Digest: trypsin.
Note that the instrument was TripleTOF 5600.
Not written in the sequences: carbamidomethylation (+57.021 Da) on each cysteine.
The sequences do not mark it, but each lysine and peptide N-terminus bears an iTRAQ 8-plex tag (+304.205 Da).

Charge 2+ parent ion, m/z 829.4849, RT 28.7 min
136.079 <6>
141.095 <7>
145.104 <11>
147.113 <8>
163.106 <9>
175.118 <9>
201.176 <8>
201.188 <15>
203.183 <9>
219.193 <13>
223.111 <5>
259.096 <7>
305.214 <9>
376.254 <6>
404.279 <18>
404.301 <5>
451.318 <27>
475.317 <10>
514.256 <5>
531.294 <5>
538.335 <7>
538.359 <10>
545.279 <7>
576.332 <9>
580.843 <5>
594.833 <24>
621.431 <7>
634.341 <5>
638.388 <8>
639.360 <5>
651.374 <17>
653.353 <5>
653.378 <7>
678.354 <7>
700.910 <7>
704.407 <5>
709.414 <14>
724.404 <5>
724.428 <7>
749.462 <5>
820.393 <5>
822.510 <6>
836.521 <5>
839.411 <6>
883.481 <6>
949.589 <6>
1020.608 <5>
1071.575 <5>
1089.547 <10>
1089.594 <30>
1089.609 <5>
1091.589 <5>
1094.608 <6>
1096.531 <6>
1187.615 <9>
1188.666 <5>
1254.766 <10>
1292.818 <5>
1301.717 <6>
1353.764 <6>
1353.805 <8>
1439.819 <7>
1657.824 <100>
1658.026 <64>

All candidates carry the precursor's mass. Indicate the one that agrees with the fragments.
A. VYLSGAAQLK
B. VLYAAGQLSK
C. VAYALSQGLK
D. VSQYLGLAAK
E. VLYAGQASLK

Option C, VAYALSQGLK.

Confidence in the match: 99%
Matched peaks:
ion	m/z
cleaved tag	305.214
b1	404.279
y1	451.318
b2	475.317
y3	621.431
b3	638.388
b4	709.414
y4	749.462
b5	822.510
y5	836.521
y6	949.589
y7	1020.608
b8	1094.608
y9	1254.766
prec	1658.026